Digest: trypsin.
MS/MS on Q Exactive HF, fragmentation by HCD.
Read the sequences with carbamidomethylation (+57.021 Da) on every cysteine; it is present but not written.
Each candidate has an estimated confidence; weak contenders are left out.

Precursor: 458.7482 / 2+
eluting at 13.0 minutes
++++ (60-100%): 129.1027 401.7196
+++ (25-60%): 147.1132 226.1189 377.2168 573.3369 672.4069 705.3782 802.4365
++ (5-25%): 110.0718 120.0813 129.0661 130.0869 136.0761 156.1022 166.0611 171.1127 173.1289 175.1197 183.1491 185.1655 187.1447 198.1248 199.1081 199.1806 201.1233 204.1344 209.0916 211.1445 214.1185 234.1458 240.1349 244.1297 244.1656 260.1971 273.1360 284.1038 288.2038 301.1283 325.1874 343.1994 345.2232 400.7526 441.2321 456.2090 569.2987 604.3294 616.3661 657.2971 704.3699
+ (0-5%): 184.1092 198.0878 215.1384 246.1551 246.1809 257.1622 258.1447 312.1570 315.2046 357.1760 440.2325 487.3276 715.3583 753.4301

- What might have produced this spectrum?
  YHELNIK
Certainty: 0.98

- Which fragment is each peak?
  imm(H): 110.0718
y1-18: 129.1027
y1-17: 130.0869
imm(Y): 136.0761
y1: 147.1132
y4(2+): 244.1656
y2: 260.1971
a2: 273.1360
b2: 301.1283
int. ELN: 357.1760
y6(2+): 377.2168
y4: 487.3276
y5: 616.3661
b5: 657.2971
y6: 753.4301

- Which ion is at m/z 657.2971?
  Ion b5 is the peak at m/z 657.2971: the first 5 residues (YHELN), charge 1+.

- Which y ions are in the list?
  y1, y2, y4, y5 and y6.

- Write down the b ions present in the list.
  b2 and b5.

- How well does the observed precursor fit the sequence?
  Since the calculated m/z is 458.7480, the error works out to +0.5 ppm.